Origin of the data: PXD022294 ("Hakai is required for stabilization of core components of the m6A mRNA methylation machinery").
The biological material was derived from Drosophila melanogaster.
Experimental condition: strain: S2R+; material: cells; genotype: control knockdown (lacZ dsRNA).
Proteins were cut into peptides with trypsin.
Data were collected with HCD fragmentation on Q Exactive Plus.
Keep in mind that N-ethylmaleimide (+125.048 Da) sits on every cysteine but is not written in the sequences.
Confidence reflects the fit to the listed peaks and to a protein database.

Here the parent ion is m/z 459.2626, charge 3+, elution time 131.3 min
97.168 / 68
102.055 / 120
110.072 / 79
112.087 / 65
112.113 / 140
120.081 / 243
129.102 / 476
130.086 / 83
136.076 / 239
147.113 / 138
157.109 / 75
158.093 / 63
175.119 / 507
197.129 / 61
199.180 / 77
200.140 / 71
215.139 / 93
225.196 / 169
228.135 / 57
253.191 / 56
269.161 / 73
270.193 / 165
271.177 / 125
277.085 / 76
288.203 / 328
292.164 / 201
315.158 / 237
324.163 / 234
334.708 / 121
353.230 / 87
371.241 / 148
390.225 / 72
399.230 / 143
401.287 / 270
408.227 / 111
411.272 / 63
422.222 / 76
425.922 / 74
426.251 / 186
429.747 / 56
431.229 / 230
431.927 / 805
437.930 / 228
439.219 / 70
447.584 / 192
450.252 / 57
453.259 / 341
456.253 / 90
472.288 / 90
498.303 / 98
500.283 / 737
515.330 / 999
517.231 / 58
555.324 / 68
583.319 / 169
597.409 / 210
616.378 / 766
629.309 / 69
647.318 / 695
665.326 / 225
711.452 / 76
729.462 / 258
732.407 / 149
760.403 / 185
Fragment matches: y4 (515.330) | y5 (616.378) | b4 (500.283) | b5 (647.318) | y1 (175.119) | precursor-H2O 3+ (453.259) | y2 (288.203) | y3 (401.287) | y6 (729.462) | b5-H2O 2+ (315.158) | b5 2+ (324.163) | b7 2+ (431.229) | precursor-CH4SO 3+ (437.930) | b6 (760.403) | b5-CH4SO (583.319) | b2 (270.193) | a6 (732.407) | b3 (371.241) | y2-NH3 (271.177) | imm(E) (102.055) | y4-NH3 (498.303) | int IT (215.139) | a4 (472.288) | b3-H2O (353.230) | y6-H2O (711.452) | int EM[+15.9949] (277.085) | b7-H2O 2+ (422.222) | y1-H2O (157.109) | int NL-CO (200.140) | b5-H2O (629.309) | imm(R-NH3) (112.087) | y1-NH3 (158.093) | int IT-H2O (197.129) | int NL (228.135) | y7-H2O 2+ (429.747)
Top candidate: RITEM[+15.9949]LTNLLR
Chance of being right: 0.99
Modifications: oxidation on M5; Monoisotopic mass: 1374.7653 Da; Error: +0.5 ppm; Share of listed intensity explained: 64%; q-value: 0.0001; Organism: Drosophila melanogaster